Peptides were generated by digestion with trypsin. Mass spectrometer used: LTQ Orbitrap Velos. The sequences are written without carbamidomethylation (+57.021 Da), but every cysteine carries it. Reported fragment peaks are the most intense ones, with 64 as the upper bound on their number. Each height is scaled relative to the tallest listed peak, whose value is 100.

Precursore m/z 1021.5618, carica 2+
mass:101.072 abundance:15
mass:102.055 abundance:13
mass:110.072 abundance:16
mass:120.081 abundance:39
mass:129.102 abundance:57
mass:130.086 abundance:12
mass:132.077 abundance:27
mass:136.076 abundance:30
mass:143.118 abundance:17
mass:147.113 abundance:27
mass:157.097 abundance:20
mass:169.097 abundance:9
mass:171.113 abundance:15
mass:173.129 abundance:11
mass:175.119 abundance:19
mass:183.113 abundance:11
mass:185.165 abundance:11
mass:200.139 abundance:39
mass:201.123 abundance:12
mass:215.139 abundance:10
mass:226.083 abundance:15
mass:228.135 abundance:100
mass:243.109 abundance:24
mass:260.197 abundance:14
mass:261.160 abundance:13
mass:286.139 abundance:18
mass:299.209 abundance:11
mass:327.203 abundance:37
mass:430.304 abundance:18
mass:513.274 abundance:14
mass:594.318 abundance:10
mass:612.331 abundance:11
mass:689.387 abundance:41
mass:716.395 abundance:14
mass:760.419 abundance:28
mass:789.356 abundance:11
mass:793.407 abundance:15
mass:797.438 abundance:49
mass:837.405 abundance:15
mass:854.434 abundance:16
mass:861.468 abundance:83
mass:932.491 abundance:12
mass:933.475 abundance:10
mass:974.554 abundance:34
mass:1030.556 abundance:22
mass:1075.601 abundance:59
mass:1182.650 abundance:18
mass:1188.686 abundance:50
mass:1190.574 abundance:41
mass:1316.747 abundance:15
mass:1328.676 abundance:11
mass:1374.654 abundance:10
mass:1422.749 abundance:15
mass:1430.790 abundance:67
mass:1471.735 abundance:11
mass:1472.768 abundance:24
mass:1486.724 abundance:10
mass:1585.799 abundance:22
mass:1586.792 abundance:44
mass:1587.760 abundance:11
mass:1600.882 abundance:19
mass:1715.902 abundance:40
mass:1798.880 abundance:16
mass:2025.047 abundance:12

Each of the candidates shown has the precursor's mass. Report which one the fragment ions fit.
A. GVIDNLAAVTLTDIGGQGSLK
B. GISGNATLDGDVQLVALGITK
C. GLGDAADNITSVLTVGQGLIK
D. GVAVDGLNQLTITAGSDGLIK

D.

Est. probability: 99%
Peak identities: 147.113 [y1] | 260.197 [y2] | 430.304 [y4] | 689.387 [y7] | 760.419 [y8] | 861.468 [y9] | 974.554 [y10] | 1075.601 [y11] | 1188.686 [y12] | 1316.747 [y13] | 1430.790 [y14] | 1600.882 [y16] | 157.097 [b2] | 228.135 [b3] | 327.203 [b4] | 612.331 [b7] | 854.434 [b9] | 130.086 [y1-NH3] | 837.405 [b9-NH3] | 129.102 [a2] | 200.139 [a3] | 299.209 [a4] | 143.118 [int. VA-CO] | 171.113 [int. VA] | 215.139 [int. LT] | 243.109 [int. NQ] | 286.139 [int. AVD] | 101.072 [immonium Q]